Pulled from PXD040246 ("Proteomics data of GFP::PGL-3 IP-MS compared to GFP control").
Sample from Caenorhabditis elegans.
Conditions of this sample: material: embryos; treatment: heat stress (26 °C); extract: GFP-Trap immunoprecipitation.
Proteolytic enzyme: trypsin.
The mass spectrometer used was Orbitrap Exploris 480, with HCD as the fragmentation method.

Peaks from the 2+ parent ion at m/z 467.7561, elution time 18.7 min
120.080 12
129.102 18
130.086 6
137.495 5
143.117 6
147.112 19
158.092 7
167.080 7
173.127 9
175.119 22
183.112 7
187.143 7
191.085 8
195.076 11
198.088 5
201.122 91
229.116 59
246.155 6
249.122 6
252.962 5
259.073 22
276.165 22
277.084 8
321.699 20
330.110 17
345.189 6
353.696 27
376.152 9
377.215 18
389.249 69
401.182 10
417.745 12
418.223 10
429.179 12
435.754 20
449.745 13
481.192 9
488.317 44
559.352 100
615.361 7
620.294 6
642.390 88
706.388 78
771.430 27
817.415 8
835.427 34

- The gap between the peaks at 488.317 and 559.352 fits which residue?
  Observed difference: 71.035. Matching residue: alanine (A). Residue mass: 71.037.

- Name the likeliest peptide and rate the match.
  VEM(+15.99)AVLTR
ID confidence: very strong

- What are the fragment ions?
  158.09 (y(1)-NH3), 175.12 (y(1)), 201.12 (a(2)), 229.12 (b(2)), 259.07 (int(EM(+15.99)-H2O)), 276.17 (y(2)), 277.08 (int(EM(+15.99))), 321.70 (y(6)-CH4SO++), 345.19 (y(6)-NH3++), 353.70 (y(6)++), 376.15 (b(3)), 389.25 (y(3)), 418.22 (y(7)++), 429.18 (b(4)-H2O), 435.75 (parent-CH4SO++), 488.32 (y(4)), 559.35 (y(5)), 642.39 (y(6)-CH4SO), 706.39 (y(6)), 771.43 (y(7)-CH4SO), 817.42 (y(7)-H2O), 835.43 (y(7))

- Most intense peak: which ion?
  The peak at m/z 559.352 is the ion y(5), which here means the last 5 residues (AVLTR), charge 1+.

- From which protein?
  Proteasome subunit alpha type-4 (pas-3, Q9N599), residues 208 to 215.

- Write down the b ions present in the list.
  b2 and b3.

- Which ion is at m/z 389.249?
  The signal at m/z 389.249 corresponds to y(3), namely the last 3 residues (LTR), charge 1+.